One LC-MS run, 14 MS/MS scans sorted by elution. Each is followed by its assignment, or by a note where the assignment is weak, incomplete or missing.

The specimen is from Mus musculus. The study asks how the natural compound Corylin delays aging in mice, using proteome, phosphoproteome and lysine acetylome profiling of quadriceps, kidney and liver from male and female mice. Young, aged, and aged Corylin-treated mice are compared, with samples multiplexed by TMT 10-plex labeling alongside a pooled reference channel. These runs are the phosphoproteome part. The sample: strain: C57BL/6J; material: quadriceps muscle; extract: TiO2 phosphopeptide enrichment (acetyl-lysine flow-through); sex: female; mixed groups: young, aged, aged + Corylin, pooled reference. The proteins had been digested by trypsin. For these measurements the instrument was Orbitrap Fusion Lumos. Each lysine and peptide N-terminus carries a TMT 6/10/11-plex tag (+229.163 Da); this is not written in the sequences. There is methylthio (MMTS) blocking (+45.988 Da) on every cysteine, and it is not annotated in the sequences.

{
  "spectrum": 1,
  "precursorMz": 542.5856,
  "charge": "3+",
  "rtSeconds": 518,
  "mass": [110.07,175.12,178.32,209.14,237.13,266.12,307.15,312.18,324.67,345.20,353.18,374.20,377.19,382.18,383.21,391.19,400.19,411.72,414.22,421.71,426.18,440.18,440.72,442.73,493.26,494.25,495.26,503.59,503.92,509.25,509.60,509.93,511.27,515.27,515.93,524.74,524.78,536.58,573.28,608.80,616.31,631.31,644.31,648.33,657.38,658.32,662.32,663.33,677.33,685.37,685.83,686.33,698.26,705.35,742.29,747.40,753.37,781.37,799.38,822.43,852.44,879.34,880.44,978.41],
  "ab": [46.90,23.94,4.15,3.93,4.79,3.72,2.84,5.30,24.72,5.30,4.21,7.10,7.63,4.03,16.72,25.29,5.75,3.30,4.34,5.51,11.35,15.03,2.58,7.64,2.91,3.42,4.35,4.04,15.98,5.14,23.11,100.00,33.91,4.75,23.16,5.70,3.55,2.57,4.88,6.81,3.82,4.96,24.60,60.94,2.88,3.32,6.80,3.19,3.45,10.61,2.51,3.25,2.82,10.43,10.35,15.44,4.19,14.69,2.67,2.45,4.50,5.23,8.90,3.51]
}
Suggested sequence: DS[Phospho]TEHVHQAHR (85%) or DST[Phospho]EHVHQAHR (15%)
Localization is not certain.
Chemical formula: C61[13C]4H102N22[15N]O24P
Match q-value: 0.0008
Source protein: Histidine-rich calcium-binding protein (Hrc, Q9WVE4)
Residues: 353-363
Interpreted peaks, assuming the first: H immonium = 110.07, y1 = 175.12, int(HV-28) = 209.14, int(HV) = 237.13, int(HQ) = 266.12, y2 = 312.18, y5^2 = 324.67, b1 = 345.20, y6^2 = 374.20, y3 = 383.21, b5-98^2 = 391.19, b2-98 = 414.22, b5^2 = 440.18, b6-98^2 = 440.72, y7^2 = 442.73, y4-18 = 493.26, y4-17 = 494.25, b7-98^2 = 509.25, parent-98^3 = 509.93, y4 = 511.27, b3-98 = 515.27, parent-18^3 = 536.58, b8-98^2 = 573.28, b9-98^2 = 608.80, y5-17 = 631.31, b4-98 = 644.31, y5 = 648.33, b10-98^2 = 677.33, b4 = 742.29, y6 = 747.40, b5-98 = 781.37, b5 = 879.34, b6-98 = 880.44, b6 = 978.41

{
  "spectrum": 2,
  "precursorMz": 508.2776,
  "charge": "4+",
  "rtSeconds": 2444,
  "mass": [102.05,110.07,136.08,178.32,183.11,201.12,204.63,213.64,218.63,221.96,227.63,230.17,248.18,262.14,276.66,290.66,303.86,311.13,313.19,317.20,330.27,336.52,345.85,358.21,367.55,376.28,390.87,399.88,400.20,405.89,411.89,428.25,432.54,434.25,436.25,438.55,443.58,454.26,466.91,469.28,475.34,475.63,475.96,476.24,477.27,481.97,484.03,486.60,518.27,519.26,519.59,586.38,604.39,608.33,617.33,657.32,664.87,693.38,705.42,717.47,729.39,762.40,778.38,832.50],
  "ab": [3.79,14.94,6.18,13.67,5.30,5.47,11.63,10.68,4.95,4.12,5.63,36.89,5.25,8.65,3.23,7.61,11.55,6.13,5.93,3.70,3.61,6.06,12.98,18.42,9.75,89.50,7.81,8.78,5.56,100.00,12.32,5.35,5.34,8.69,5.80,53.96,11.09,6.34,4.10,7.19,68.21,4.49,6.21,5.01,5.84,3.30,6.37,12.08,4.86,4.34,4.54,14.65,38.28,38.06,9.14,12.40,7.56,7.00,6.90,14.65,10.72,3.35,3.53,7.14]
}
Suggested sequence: SHS[Phospho]GKYDLQ[Deamidated]VK (90%)
Chemical formula: C79[13C]12H148N18[15N]3O28P
Source protein: Myosin-binding protein C, slow-type (Mybpc1, A0A571BEN1)
Residues: 873-883
Interpreted peaks: H immonium = 110.07, Y immonium = 136.08, b2-18^2 = 218.63, b2^2 = 227.63, intact tag = 230.17, b3-98^2 = 262.14, b4-98^2 = 290.66, b3^2 = 311.13, b1 = 317.20, b5^3 = 345.85, y1 = 376.28, b6^3 = 400.20, b2-18 = 436.25, b7^3 = 438.55, b2 = 454.26, b5-98^2 = 469.28, y2 = 475.34, b8^3 = 476.24, b5^2 = 518.27, b9^3 = 519.26, b9^3+i = 519.59, y3-18 = 586.38, y3 = 604.39, b7-98^2 = 608.33, b7^2 = 657.32, b8-98^2 = 664.87, int(GKYD) = 693.38, y8^2 = 705.42, y4 = 717.47, b9-98^2 = 729.39, b9^2 = 778.38, y5 = 832.50

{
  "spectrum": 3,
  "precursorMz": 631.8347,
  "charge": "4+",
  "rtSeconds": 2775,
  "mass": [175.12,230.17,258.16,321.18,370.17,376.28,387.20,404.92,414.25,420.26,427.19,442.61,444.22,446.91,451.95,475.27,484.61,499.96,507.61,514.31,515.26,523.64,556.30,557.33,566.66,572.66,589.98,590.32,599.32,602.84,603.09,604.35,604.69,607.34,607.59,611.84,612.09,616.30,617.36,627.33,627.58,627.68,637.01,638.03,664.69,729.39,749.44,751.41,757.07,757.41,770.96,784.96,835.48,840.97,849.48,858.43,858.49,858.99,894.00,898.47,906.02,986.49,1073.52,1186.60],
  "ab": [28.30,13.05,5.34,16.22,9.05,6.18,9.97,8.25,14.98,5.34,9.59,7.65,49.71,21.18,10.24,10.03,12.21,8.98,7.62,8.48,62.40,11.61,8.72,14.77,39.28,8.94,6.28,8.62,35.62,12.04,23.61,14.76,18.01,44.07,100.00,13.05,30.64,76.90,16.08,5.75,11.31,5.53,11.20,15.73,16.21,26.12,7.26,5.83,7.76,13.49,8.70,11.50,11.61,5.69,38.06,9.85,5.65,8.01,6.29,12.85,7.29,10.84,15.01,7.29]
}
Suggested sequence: ERGS[Phospho]LKEISGAQ[Deamidated]LTAGPDR (90%)
Chemical formula: C98[13C]8H181N28[15N]2O38P
Source protein: Immunoglobulin-like and fibronectin type III domain-containing protein 1 (Igfn1, Q3KNY0)
Residues: 596-614
Interpreted peaks: y1 = 175.12, intact tag = 230.17, b2^2 = 258.16, b4-98^2 = 321.18, b4^2 = 370.17, y3 = 387.20, y4-17 = 427.19, y4 = 444.22, b7^3 = 446.91, b8^3 = 484.61, y5 = 515.26, b11^3 = 556.30, b12^3 = 599.32, parent-98^4 = 607.34, parent-98^4+i = 607.59, y6 = 616.30, parent-18^4 = 627.33, parent-17^4 = 627.58, b13^3 = 637.01, y7 = 729.39, b10-98^2 = 749.44, b11-98^2 = 784.96, b12-98^2 = 849.48, y8 = 858.43, b12^2 = 898.47, b13-98^2 = 906.02, y10 = 986.49, y11 = 1073.52, y12 = 1186.60

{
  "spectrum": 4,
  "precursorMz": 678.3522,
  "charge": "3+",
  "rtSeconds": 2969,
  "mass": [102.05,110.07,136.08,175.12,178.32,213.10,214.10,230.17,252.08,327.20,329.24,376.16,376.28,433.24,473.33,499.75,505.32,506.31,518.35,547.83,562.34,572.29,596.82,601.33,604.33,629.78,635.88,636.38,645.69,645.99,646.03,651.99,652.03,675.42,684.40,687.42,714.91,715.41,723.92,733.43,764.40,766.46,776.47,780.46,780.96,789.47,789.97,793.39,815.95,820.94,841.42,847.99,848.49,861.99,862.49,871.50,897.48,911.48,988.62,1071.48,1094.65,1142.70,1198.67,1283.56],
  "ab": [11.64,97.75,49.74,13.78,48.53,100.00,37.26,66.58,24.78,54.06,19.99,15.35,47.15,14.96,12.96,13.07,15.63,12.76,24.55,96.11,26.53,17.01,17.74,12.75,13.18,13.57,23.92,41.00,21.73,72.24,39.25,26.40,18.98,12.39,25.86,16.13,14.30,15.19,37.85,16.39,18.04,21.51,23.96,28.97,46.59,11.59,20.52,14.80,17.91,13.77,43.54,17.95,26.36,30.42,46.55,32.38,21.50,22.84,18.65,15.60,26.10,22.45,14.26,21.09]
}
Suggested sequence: VASLSPART[Phospho]PPASLYHG (80%)
Interpreted peaks: H immonium = 110.07, Y immonium = 136.08, y2 = 213.10, intact tag = 230.17, b1 = 329.24, y3 = 376.16, b8^2 = 506.31, b9-98^2 = 547.83, b9^2 = 596.82, parent-98^3 = 645.69, parent-98^3+i = 646.03, b5 = 687.42, b13-98^2 = 723.92, b6-18 = 766.46, b14-98^2 = 780.46, b14-98^2+i = 780.96, y8 = 841.42, b15-98^2 = 861.99, b15-98^2+i = 862.49, b9-98 = 1094.65

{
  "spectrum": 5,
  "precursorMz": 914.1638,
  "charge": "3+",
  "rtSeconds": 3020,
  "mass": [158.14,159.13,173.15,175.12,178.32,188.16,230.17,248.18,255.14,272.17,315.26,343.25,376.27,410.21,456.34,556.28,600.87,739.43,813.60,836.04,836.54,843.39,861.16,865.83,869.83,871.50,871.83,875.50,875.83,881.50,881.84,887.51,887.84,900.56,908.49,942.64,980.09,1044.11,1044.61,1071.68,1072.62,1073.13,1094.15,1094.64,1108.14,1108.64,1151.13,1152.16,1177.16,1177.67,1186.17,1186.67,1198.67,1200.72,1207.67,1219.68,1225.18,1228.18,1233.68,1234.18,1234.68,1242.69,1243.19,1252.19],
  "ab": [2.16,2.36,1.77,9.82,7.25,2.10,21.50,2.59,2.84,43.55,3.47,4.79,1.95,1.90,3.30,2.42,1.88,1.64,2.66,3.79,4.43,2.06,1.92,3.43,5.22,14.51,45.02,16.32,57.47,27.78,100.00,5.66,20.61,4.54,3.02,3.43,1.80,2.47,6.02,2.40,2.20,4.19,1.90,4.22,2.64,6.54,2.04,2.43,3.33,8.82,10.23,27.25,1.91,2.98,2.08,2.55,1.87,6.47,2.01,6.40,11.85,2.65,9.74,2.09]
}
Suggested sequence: LLKEEELKQGTQGASS[Phospho]PR isolated at M+2 (60%) or LLKEEELKQGT[Phospho]Q[Deamidated]GASSPR isolated at M+1 (10%) or LLKEEELKQ[Deamidated]GT[Phospho]QGASSPR isolated at M+1 (5%)
Interpreted peaks, assuming the first: y1 = 175.12, intact tag = 230.17, y2-17 = 255.14, y2 = 272.17, a1 = 315.26, b1 = 343.25, b2 = 456.34, y6-98 = 556.28, b6^2 = 600.87, b3 = 813.60, b8^2 = 836.04, b8^2+i = 836.54, b4 = 942.64, b5 = 1071.68, b6 = 1200.72, b16-18^2 = 1225.18, b16^2 = 1234.18, b16^2+i = 1234.68

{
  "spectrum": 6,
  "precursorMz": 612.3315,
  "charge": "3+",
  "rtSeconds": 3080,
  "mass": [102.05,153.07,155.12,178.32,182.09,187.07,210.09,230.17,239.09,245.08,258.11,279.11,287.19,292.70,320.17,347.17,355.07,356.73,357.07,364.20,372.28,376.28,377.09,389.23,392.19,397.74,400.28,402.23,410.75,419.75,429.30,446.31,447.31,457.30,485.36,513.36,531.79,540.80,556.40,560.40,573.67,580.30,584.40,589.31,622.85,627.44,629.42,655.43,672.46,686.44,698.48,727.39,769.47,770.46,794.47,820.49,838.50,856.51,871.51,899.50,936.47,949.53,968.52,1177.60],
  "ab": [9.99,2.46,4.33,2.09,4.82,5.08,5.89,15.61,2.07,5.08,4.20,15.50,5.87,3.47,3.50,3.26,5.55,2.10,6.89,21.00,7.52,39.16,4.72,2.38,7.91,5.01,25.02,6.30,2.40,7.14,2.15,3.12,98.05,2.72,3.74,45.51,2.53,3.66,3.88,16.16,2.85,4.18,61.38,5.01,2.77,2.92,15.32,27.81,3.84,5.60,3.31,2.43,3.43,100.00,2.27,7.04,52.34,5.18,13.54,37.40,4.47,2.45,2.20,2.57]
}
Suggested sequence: no confident match

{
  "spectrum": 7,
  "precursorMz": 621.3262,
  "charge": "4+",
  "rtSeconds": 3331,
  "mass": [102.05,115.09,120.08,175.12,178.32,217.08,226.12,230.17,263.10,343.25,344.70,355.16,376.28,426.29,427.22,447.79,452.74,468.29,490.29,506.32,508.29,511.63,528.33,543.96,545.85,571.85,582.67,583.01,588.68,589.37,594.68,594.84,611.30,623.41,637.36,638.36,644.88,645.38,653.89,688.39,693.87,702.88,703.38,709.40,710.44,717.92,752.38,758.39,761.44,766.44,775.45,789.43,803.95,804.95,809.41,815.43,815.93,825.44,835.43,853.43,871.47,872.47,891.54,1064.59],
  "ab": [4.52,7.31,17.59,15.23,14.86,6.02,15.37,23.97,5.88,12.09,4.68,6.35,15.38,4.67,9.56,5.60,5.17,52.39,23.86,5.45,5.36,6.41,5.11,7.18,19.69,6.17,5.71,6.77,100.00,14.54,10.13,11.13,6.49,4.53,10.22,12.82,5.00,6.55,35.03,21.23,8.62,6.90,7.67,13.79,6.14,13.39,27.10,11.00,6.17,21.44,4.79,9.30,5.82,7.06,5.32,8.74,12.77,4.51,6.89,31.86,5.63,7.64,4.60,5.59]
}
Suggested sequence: LM[Oxidation]FDTPQESPVKS[Phospho]PPVR (99%)
Chemical formula: C102[13C]8H179N24[15N]2O34PS
Source protein: Transforming acidic coiled-coil-containing protein 2 (Tacc2, Q9JJG0)
Residues: 751-767
Interpreted peaks: E immonium = 102.05, F immonium = 120.08, y1 = 175.12, int(DT) = 217.08, int(PQ) = 226.12, intact tag = 230.17, int(FD) = 263.10, b1 = 343.25, int(PQE) = 355.16, b2-64 = 426.29, y6-98^2 = 447.79, y4 = 468.29, b2 = 490.29, y12^3 = 543.96, y8-98^2 = 545.85, y9-98^2 = 589.37, y8^2 = 594.84, b3 = 637.36, y9^2 = 638.36, y10-98^2 = 653.89, b4-64 = 688.39, y10-18^2 = 693.87, y10^2 = 702.88, y10^2+i = 703.38, y11-98^2 = 717.92, b4 = 752.38, y11-17^2 = 758.39, y12-98^2 = 766.44, b5-64 = 789.43, y12^2 = 815.43, y12^2+i = 815.93, a5 = 825.44, b5-18 = 835.43, b5 = 853.43

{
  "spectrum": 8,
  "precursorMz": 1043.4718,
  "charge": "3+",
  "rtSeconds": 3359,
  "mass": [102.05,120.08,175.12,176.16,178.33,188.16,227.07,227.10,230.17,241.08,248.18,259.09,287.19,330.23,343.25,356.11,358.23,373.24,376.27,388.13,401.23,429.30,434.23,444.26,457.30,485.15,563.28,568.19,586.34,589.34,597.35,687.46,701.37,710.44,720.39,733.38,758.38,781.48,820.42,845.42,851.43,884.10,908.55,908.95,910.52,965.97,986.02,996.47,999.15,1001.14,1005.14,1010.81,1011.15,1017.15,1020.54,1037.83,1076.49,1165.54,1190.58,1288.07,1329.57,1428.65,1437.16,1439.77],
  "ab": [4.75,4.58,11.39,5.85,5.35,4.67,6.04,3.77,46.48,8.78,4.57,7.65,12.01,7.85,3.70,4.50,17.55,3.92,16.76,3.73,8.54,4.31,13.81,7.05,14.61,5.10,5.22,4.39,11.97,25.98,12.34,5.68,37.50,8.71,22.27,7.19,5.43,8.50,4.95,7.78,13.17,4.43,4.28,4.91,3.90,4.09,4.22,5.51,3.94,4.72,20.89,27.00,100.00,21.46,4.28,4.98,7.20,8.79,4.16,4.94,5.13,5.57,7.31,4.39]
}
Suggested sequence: GAVEDGSGS[Phospho]ENDFDFN[Deamidated]KSGLETTGR (90%)
Chemical formula: C122[13C]8H201N32[15N]2O53P
Source protein: Immunoglobulin-like and fibronectin type III domain-containing protein 1 (Igfn1, Q3KNY0)
Residues: 1694-1718
Interpreted peaks: E immonium = 102.05, F immonium = 120.08, y1 = 175.12, intact tag = 230.17, b1 = 287.19, a2 = 330.23, b2 = 358.23, a3 = 429.30, y4 = 434.23, b3 = 457.30, y5 = 563.28, b4 = 586.34, y9^2 = 589.34, b5 = 701.37, y11^2 = 720.39, y7 = 733.38, b6 = 758.38, y8 = 820.42, b7 = 845.42, y13^2 = 851.43, y14^2 = 908.95, y15^2 = 965.97, parent-98^3 = 1010.81, y20-98^2 = 1165.54, b12-98 = 1329.57, y11 = 1439.77

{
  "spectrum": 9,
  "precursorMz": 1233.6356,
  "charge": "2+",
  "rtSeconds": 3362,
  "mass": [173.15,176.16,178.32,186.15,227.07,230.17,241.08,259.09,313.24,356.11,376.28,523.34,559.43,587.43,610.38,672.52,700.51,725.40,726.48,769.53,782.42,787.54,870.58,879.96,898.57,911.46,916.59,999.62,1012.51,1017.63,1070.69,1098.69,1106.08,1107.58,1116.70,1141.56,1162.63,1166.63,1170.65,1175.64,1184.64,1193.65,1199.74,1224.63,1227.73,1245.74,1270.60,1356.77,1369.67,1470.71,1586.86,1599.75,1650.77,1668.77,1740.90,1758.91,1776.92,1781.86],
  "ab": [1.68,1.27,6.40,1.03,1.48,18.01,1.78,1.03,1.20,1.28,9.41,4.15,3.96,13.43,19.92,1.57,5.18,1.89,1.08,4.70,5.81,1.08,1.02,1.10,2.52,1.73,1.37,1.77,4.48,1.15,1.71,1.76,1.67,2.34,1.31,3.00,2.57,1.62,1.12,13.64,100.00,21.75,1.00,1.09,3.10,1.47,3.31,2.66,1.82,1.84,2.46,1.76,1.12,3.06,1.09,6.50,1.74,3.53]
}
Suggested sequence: KLSETVEETEGN[Deamidated]S[Phospho]FK (85%)
Chemical formula: C96[13C]12H176N20[15N]3O39P
Source protein: Titin (Ttn, A2ASS6)
Residues: 9142-9156
Interpreted peaks: intact tag = 230.17, int(EE-18) = 241.08, int(EE) = 259.09, y1 = 376.28, y2 = 523.34, a1 = 559.43, b1 = 587.43, a2 = 672.52, b2 = 700.51, b3-18 = 769.53, b3 = 787.54, b12-18^2 = 879.96, b4-18 = 898.57, b4 = 916.59, b5-18 = 999.62, b5 = 1017.63, b6-18 = 1098.69, b6 = 1116.70, parent-98^2 = 1184.64, parent-18^2 = 1224.63, b7-18 = 1227.73, b7 = 1245.74, b8-18 = 1356.77, b10-18 = 1586.86, y13-98 = 1668.77, b12-18 = 1758.91, b12 = 1776.92, y14-98 = 1781.86

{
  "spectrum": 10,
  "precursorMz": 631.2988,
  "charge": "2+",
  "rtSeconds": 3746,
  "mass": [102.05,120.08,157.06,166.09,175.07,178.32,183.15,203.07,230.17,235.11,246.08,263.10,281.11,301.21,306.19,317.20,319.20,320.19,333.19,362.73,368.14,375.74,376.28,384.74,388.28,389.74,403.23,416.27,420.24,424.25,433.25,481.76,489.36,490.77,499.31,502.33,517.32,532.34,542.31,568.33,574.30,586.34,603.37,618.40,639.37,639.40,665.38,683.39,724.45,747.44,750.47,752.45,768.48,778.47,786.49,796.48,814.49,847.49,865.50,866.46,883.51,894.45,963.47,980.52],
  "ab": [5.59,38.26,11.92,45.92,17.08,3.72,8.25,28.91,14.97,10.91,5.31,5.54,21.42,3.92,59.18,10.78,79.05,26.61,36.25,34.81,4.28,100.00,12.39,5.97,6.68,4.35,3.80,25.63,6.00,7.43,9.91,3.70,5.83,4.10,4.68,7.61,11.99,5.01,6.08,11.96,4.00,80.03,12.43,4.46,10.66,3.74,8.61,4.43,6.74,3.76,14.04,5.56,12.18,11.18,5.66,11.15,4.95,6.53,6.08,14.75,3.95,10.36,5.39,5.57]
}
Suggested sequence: SVTS[Phospho]PISDF (99%)
Chemical formula: C50[13C]4H86N10[15N]O21P
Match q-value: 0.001
Source protein: Synaptopodin-2 (Synpo2, Q91YE8)
Residues: 600-608
Interpreted peaks: F immonium = 120.08, y1 = 166.09, intact tag = 230.17, y2-18 = 263.10, y2 = 281.11, b1 = 317.20, y3 = 368.14, a2 = 388.28, b2 = 416.27, b3-18 = 499.31, b3 = 517.32, b4-98 = 586.34, b5-98 = 683.39, b6-98 = 796.48, a6 = 866.46, b7-98 = 883.51, b6 = 894.45, b7-18 = 963.47

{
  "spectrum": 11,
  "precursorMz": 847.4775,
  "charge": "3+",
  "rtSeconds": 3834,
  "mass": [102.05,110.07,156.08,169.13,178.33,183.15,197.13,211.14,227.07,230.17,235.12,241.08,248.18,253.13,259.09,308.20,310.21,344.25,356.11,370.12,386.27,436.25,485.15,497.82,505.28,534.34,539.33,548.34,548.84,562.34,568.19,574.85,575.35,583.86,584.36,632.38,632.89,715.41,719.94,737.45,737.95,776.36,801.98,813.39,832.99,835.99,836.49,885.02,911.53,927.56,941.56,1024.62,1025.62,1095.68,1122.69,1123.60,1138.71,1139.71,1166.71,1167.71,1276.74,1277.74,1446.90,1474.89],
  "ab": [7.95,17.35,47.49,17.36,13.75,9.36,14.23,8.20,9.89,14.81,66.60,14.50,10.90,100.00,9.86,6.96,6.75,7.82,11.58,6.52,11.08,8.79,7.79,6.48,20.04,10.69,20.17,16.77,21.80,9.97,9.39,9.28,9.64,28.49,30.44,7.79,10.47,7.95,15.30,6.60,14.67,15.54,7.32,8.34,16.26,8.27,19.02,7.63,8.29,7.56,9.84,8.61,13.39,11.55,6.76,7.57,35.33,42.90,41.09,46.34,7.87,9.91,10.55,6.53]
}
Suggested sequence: RPIPISTTAPPIQS[Phospho]PLPVIPH (99%)
Chemical formula: C112[13C]4H192N28[15N]O32P
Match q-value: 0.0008
Source protein: LIM domain-binding protein 3 (Ldb3, Q9JKS4)
Residues: 85-105
Interpreted peaks: H immonium = 110.07, y1 = 156.08, intact tag = 230.17, y2-18 = 235.12, y2 = 253.13, int(PIP) = 308.20, int(LPV) = 310.21, b1 = 386.27, int(PPIQ) = 436.25, b7^2 = 497.82, b8-18^2 = 539.33, b8^2 = 548.34, b8^2+i = 548.84, y5 = 562.34, b9-18^2 = 574.85, b9-18^2+i = 575.35, b9^2 = 583.86, b9^2+i = 584.36, b10^2 = 632.38, b10^2+i = 632.89, b12^2 = 737.45, b14-98^2 = 835.99, b8 = 1095.68, a9 = 1138.71, a9+i = 1139.71, b9 = 1166.71, b9+i = 1167.71, y12-98 = 1276.74, y12-98+i = 1277.74

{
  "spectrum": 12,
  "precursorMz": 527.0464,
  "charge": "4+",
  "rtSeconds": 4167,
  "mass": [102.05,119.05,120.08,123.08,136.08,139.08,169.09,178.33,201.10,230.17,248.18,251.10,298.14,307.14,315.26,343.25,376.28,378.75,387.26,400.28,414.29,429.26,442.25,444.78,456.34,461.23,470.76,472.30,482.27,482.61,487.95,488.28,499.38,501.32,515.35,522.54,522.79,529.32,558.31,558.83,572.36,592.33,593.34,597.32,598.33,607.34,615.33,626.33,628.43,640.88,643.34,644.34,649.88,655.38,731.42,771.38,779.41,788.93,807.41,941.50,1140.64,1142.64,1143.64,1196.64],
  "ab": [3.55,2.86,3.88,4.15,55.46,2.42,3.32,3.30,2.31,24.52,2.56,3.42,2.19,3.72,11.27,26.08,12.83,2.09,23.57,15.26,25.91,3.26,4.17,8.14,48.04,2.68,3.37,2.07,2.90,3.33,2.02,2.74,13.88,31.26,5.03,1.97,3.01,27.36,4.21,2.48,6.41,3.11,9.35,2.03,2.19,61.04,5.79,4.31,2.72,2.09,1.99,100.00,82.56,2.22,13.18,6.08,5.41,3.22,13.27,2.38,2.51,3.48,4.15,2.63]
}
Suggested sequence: IGEDYIS[Dehydrated]DLDQLRK (85%)
Chemical formula: C88[13C]8H155N21[15N]2O29
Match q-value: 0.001
Source protein: Glycogen phosphorylase, muscle form (Pygm, Q9WUB3)
Residues: 508-521
Interpreted peaks: E immonium = 102.05, Y immonium = 136.08, intact tag = 230.17, int(IS[Dehydrated]D) = 298.14, a1 = 315.26, b1 = 343.25, y1 = 376.28, y4-17^2 = 378.75, y4^2 = 387.26, b2 = 400.28, y5^2 = 444.78, y10^3 = 487.95, y10^3+i = 488.28, y6^2 = 501.32, y2-17 = 515.35, parent-18^4 = 522.54, parent-17^4 = 522.79, b3 = 529.32, y7^2 = 558.83, y8^2 = 593.34, b4-18 = 626.33, y3-17 = 628.43, y9-18^2 = 640.88, b4 = 644.34, y9^2 = 649.88, y10^2 = 731.42, a5 = 779.41, y11^2 = 788.93, b5 = 807.41

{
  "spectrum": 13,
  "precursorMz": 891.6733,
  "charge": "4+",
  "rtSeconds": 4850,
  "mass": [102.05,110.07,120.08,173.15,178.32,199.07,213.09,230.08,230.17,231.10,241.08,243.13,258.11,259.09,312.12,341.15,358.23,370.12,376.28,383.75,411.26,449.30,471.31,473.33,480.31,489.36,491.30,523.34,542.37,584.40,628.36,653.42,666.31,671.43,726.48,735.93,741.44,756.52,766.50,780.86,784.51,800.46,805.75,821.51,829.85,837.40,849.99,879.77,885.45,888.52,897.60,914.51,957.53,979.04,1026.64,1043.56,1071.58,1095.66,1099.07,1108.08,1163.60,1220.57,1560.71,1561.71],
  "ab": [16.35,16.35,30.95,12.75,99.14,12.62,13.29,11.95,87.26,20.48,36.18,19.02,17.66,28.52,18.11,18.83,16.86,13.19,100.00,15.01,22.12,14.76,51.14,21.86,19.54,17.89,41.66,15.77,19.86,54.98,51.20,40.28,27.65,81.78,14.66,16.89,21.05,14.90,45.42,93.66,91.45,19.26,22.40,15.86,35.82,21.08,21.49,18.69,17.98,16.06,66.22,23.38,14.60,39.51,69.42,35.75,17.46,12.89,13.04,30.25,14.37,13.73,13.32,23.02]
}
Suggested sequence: QIISILESM[Oxidation]SNDT[Phospho]NLPDQCNSFLHN[Deamidated]K isolated at M+1 (90%)
Chemical formula: C142[13C]8H243N36[15N]2O53PS3
Source protein: Mitogen-activated protein kinase kinase kinase 20 (Map3k20, Q9ESL4)
Residues: 255-280
Interpreted peaks: E immonium = 102.05, H immonium = 110.07, F immonium = 120.08, int(PD) = 213.09, int(ND) = 230.08, intact tag = 230.17, int(LE) = 243.13, int(PDQ) = 341.15, b1 = 358.23, y1 = 376.28, b2 = 471.31, y2 = 491.30, b3 = 584.40, y3 = 628.36, b4-18 = 653.42, b4 = 671.43, y4 = 741.44, a5 = 756.52, b5-18 = 766.50, y11-18^2 = 780.86, b5 = 784.51, y12-18^2 = 837.40, y5 = 888.52, b6 = 897.60, y6-18 = 957.53, b7 = 1026.64, y7-18 = 1071.58, b8-18 = 1095.66, y8-18 = 1220.57, y11-18 = 1560.71, y11-18+i = 1561.71

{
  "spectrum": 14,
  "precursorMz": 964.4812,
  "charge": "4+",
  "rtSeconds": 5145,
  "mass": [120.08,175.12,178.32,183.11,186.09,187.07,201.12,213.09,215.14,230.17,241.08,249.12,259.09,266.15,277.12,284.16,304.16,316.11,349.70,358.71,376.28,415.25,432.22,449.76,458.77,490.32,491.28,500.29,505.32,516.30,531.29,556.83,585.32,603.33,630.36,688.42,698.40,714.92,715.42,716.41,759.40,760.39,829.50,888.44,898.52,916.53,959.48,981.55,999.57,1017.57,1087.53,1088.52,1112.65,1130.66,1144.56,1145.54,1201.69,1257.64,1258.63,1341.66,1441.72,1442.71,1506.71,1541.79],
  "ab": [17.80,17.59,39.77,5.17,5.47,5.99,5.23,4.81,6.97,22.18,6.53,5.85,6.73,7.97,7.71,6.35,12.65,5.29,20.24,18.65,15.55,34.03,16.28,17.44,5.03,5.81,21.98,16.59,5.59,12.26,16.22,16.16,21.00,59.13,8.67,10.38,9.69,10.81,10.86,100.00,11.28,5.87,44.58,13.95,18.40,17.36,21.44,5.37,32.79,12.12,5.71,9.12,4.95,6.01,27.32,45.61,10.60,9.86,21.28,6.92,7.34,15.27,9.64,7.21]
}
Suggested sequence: ASGASILSTLANLEGEETFEVTM[Oxidation]LGQ[Deamidated]AEEVVQER (70%) or ASGASILSTLANLEGEETFEVTM[Oxidation]LGQAEEVVQER isolated at M+1 (25%)
The 1 Da shift has two readings: isotope or deamidation.
Source protein: T-complex protein 1 subunit alpha (Tcp1, P11983)
Residues: 322-355
Interpreted peaks, assuming the first: F immonium = 120.08, y1 = 175.12, int(SI-18) = 183.11, int(AN) = 186.09, int(EG) = 187.07, int(SI) = 201.12, int(TL) = 215.14, intact tag = 230.17, int(EE-18) = 241.08, int(TF) = 249.12, int(EE) = 259.09, y4^2 = 266.15, int(FE) = 277.12, y2 = 304.16, int(EGE) = 316.11, int(ILST) = 415.25, y3 = 432.22, b4 = 516.30, y4 = 531.29, b5-18 = 585.32, b5 = 603.33, y5 = 630.36, a6 = 688.42, b6-18 = 698.40, b6 = 716.41, y6 = 759.40, b7 = 829.50, y7 = 888.44, b8-18 = 898.52, b8 = 916.53, y8 = 959.48, b9-18 = 999.57, b9 = 1017.57, y9 = 1088.52, b10-18 = 1112.65, b10 = 1130.66, y10 = 1145.54, b11 = 1201.69, y11 = 1258.63, y12-64 = 1341.66, y13-64 = 1442.71, y13 = 1506.71, y14-64 = 1541.79